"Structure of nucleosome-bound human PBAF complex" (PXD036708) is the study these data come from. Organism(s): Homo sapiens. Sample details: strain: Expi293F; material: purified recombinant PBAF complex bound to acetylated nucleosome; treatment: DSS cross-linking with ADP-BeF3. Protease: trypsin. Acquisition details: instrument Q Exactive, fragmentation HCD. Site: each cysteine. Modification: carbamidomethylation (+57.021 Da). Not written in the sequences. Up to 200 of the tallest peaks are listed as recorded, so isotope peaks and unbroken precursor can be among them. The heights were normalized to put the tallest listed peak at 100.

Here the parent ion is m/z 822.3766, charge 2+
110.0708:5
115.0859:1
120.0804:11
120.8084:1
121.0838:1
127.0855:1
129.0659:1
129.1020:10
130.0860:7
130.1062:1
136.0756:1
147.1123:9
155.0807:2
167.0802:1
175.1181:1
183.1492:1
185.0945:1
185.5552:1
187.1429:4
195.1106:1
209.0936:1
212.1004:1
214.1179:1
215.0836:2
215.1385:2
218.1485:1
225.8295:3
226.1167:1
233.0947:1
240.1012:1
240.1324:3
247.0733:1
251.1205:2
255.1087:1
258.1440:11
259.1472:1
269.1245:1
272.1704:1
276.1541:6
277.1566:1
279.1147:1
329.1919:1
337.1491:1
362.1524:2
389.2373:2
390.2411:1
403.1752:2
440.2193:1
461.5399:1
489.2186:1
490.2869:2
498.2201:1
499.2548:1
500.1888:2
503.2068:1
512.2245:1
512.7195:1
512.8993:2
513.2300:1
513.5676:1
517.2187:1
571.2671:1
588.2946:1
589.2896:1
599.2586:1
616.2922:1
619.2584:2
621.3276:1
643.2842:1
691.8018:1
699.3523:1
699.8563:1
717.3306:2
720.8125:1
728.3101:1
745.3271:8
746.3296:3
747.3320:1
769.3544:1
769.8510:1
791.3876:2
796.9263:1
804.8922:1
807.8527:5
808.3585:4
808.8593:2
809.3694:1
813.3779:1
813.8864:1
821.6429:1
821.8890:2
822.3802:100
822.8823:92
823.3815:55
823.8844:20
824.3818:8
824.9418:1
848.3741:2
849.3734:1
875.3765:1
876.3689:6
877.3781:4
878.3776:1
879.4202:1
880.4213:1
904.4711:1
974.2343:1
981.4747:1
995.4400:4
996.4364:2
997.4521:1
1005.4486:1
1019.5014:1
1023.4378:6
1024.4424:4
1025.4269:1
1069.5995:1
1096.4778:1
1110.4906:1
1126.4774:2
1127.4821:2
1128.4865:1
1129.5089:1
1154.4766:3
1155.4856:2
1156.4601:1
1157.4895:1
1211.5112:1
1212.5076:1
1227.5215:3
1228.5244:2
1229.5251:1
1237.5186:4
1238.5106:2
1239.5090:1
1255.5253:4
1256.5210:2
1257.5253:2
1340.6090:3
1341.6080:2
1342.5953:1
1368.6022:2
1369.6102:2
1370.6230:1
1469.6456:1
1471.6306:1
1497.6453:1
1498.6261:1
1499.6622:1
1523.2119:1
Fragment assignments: 147.1123 -> y1+ +K, 276.1541 -> y2+ +E, 389.2373 -> y3+ +I, 490.2869 -> y4+ +T, 621.3276 -> y5+ +M, 699.3523 -> y11++, 247.0733 -> b2+ +MD, 403.1752 -> b3+ +R, 517.2187 -> b4+ +N, 616.2922 -> b5+ +V, 745.3271 -> b6+ +E, 876.3689 -> b7+ +M, 1023.4378 -> b8+ +F, 512.2245 -> b8++, 1154.4766 -> b9+ +M, 1255.5253 -> b10+ +T, 1368.6022 -> b11+ +I, 1497.6453 -> b12+ +E, 129.1020 -> y1-H2O+, 130.0860 -> y1-NH3+, 258.1440 -> y2-H2O+, 500.1888 -> b4-NH3+, 599.2586 -> b5-NH3+, 728.3101 -> b6-NH3+, 1237.5186 -> b10-H2O+, 619.2584 -> b10-H2O++, 588.2946 -> a5+, 717.3306 -> a6+, 848.3741 -> a7+, 995.4400 -> a8+, 1126.4774 -> a9+, 1340.6090 -> a11+, 813.3779 -> parent-H2O++, 822.3802 -> parent++, 187.1429 -> internal-TI-CO, 214.1179 -> internal-NV, 215.0836 -> internal-MT-H2O, 215.1385 -> internal-TI, 233.0947 -> internal-MT, 251.1205 -> internal-MF-CO, 279.1147 -> internal-MF, 120.0804 -> imm(F), 121.0838 -> imm(F) M+1, 130.1062 -> y1-H2O+ M+1, 259.1472 -> y2-H2O+ M+1, 277.1566 -> y2+ M+1, 390.2411 -> y3+ M+1, 699.8563 -> y11++ M+1, 746.3296 -> b6+ M+1, 747.3320 -> b6+ M+2, 813.8864 -> parent-H2O++ M+1, 822.8823 -> parent++ M+1, 823.3815 -> parent++ M+2, 823.8844 -> parent++ M+3, 849.3734 -> a7+ M+1, 877.3781 -> b7+ M+1, 878.3776 -> b7+ M+2, 996.4364 -> a8+ M+1, 1024.4424 -> b8+ M+1, 1127.4821 -> a9+ M+1, 1128.4865 -> a9+ M+2, 1155.4856 -> b9+ M+1, 1256.5210 -> b10+ M+1, 1257.5253 -> b10+ M+2, 1341.6080 -> a11+ M+1, 1369.6102 -> b11+ M+1, 1370.6230 -> b11+ M+2
Assignment: MDRNVEMFMTIEK, 0.99
Calculated mass: 1642.7517 Da; Share of listed intensity explained: 81%; Order not fixed by the main ion series: M1-D2